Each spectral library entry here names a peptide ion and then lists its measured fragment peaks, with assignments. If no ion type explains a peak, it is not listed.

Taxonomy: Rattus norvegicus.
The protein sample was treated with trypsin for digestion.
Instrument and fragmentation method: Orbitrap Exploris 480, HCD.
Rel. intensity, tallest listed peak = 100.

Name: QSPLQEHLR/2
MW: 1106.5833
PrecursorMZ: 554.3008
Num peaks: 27
110.071 35 imm H
175.119 33 y1
183.150 15 PL-28 internal
188.103 23 a2
198.087 28 b2-18
199.070 6 b2-17
211.143 7 PL internal
216.098 19 b2
239.116 9 EH-28 internal
267.109 6 EH internal
288.204 13 y2
296.125 15 b3-17
398.234 5 y6(2+)
409.209 5 b4-17
425.264 16 y3
426.239 7 b4
438.242 7 y7-17(2+)
446.754 65 y7(2+)
490.274 13 y8(2+)
536.276 10 b5-18
537.276 18 b5-17
545.294 85 prec-18(2+)
665.336 11 b6-18
682.365 39 y5
718.386 7 PLQEHL internal
795.448 21 y6
892.503 100 y7
Conf.: 0.99

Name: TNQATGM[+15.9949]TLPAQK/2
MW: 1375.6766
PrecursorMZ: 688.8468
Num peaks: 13
129.102 35 y1-18
147.113 28 y1
216.099 15 b2
344.158 26 b3
415.197 13 b4
443.261 100 y4
572.300 12 y11-18(2+)
581.293 10 y11(2+)
679.830 31 prec-18(2+)
680.343 19 prec-17(2+)
861.445 15 y8
962.499 25 y9
1033.540 33 y10
Conf.: 0.99